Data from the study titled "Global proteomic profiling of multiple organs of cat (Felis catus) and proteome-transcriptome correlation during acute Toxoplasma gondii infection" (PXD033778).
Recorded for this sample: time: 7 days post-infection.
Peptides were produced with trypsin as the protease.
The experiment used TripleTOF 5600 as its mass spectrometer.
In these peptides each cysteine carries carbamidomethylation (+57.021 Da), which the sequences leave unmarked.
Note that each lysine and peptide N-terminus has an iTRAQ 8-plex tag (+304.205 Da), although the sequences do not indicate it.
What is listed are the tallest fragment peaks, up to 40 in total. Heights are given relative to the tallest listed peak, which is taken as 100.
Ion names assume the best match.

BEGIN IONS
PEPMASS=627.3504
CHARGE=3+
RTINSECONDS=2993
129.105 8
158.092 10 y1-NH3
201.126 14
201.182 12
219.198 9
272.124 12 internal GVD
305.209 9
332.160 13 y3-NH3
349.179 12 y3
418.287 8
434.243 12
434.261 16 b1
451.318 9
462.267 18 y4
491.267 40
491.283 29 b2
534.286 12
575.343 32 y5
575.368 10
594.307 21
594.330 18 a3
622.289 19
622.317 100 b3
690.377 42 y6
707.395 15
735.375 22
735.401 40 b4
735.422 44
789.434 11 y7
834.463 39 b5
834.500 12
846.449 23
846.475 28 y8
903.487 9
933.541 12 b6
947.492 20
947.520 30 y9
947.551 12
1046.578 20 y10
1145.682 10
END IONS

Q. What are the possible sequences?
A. EGMLVVTGVDLLSSR
Confidence: 0.99